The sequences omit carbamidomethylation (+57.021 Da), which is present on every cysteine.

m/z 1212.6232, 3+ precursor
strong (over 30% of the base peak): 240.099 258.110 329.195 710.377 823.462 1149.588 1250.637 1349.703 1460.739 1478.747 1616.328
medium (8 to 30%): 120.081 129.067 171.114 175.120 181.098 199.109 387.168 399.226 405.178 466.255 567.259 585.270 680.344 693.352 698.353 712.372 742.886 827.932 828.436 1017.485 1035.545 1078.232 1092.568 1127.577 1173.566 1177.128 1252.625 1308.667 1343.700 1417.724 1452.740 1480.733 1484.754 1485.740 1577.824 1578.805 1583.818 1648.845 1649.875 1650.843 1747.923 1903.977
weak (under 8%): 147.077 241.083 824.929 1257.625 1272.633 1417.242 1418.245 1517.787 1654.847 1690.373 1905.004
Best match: EQFPTISFADFHQLAGVVAVEVTGGPDIPFHPGR
ID confidence: very strong, 99%
Modified residues: none; Chemical formula: C168H247N43O48; Explained intensity: 76%; Bonds covered: 20 of 33; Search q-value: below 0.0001; Order taken from the database: E1-Q2, P4-I6, A9-F11, H12-V17, P26-D27, P29-F30, P32-G33
Assignments:
710.377	y6
329.195	y3
1250.637	y12
258.110	b2
1149.588	y11
823.462	y7
240.099	b2-H2O
1478.747	y14
1460.739	y28 2+
1616.328	y31 2+
1349.703	y13
1035.545	y9
120.081	imm(F)
1092.568	y10
387.168	b3-H2O
1648.845	y16
1577.824	y15
405.178	b3
466.255	y4
1343.700	y26 2+
1747.923	y17
399.226	internal PTIS
129.067	internal AG
585.270	b5-H2O
693.352	y6-NH3
698.353	b6-H2O
175.120	y1
199.109	internal PT
181.098	internal PT-H2O
1177.128	y23 2+
171.114	internal VA
824.929	y16 2+
241.083	b2-NH3
1417.242	y27 2+

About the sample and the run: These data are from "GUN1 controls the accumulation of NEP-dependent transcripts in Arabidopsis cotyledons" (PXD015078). Source organism: Arabidopsis thaliana. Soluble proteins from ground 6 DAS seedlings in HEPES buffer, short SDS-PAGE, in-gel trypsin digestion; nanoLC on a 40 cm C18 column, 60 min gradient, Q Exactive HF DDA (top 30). Recorded for this sample: strain: Col-0; genotype: wild type; material: seedlings (cotyledons); treatment: lincomycin; time: 6 days after sowing; extract: soluble protein fraction. The digesting enzyme was trypsin.